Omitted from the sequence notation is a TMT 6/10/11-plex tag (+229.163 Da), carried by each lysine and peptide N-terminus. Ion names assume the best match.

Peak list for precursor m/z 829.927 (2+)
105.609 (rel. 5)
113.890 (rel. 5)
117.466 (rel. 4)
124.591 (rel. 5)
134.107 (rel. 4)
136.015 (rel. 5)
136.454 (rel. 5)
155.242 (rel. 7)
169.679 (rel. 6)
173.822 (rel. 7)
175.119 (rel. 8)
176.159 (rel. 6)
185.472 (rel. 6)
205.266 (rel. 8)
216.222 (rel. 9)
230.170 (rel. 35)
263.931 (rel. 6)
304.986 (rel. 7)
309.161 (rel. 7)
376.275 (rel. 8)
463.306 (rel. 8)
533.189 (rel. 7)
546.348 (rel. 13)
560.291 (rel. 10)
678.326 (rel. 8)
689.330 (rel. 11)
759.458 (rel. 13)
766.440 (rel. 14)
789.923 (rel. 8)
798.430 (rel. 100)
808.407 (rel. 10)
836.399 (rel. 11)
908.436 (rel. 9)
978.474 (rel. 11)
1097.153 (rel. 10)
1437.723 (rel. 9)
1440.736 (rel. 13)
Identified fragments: y1 +K at 376.275 | y2 +S at 463.306 | b3 +NSE at 560.291 | b4 +E at 689.330 | b5 +F at 836.399 | b7 +AA at 978.474 | y3-64 at 546.348 | y6-64 at 759.458 | a5 at 808.407 | whole tag at 230.170
Proposed peptide: NSEEFAAAM(+15.99)SK (highly likely)
PTMs: oxidation on M9
Formula: C65[13C]8H117N15[15N]2O24S
Intensity explained: 31%
Bonds covered: 6 of 10
Order not shown by the fragments: N1-E3, A8-M9

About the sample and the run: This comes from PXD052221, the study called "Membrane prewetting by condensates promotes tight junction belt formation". In terms of species, the sample is from Canis lupus familiaris. Experimental condition: strain: MDCK-II. Digestion: trypsin. Acquired on Orbitrap Fusion Lumos.